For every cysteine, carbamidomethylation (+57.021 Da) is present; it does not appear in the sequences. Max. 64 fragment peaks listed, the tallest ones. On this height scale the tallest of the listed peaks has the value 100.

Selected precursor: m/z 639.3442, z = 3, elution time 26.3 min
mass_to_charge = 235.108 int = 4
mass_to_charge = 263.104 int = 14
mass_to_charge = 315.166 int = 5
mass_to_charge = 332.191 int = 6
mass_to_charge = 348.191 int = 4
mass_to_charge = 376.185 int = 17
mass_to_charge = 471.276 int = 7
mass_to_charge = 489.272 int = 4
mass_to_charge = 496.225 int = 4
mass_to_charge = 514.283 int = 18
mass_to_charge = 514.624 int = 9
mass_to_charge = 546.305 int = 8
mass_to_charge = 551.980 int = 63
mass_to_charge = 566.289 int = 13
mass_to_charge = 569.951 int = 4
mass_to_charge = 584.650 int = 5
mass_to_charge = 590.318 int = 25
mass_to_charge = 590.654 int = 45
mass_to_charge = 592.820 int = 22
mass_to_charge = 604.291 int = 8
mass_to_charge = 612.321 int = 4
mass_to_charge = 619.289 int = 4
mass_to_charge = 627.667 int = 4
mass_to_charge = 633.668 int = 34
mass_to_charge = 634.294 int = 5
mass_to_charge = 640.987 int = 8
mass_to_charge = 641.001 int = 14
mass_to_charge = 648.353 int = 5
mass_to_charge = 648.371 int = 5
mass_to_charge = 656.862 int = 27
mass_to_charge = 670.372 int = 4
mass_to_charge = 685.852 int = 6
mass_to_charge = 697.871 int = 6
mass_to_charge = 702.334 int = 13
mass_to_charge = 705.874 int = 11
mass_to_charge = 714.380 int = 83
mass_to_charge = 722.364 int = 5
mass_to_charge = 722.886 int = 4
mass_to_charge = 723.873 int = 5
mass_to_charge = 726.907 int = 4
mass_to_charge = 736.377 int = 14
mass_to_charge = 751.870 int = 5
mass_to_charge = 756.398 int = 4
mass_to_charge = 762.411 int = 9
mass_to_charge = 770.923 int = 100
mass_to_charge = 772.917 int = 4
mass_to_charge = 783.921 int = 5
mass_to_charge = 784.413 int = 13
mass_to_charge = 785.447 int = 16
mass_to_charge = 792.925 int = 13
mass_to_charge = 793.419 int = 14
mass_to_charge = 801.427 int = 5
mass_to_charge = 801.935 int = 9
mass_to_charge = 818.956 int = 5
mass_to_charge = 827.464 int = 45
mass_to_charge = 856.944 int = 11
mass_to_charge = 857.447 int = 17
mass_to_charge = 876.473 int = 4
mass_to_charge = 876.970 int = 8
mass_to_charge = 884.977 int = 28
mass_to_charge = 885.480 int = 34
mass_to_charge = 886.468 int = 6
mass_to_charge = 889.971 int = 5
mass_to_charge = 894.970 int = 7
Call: FDILDKNERPAATLQGK
Confidence: confident
Monoisotopic mass: 1915.0163 Da
Precursor mass error: -2.9 ppm
Bonds covered: 12 of 16
Neutral mass: 1915.011 Da
Residues the ladder does not order: N7-E8, P10-A12, G16-K17
Annotation: 235.108 a2 | 263.104 b2 | 315.166 y3-NH3 | 332.191 y3 | 348.191 a3 | 376.185 b3 | 471.276 y9²⁺ | 489.272 b4 | 514.283 y14³⁺ | 551.980 y15³⁺ | 566.289 b9²⁺ | 590.318 y16³⁺ | 590.654 y16³⁺ M+1 | 592.820 y11²⁺ | 604.291 b5 | 633.668 parent-NH3³⁺ | 648.353 y12-NH3²⁺ | 656.862 y12²⁺ | 685.852 b12²⁺ | 705.874 y13-NH3²⁺ | 714.380 y13²⁺ | 736.377 b13²⁺ | 762.411 y14-NH3²⁺ | 770.923 y14²⁺ | 783.921 b14-H2O²⁺ | 784.413 b14-NH3²⁺ | 785.447 y8 | 792.925 b14²⁺ | 793.419 b14²⁺ M+1 | 818.956 y15-NH3²⁺ | 827.464 y15²⁺ | 856.944 b15²⁺ | 857.447 b15²⁺ M+1 | 884.977 y16²⁺ | 885.480 y16²⁺ M+1

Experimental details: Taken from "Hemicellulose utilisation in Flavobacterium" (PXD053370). This sample is of Flavobacterium sp. F52 origin. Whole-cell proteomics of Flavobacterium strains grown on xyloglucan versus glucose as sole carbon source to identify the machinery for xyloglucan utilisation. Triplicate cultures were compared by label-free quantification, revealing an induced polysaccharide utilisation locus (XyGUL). The sample: strain: DSM2064 (UW101); material: whole cells; medium: minimal A medium with xyloglucan. Digestion was done with trypsin. Data were collected on Orbitrap Fusion.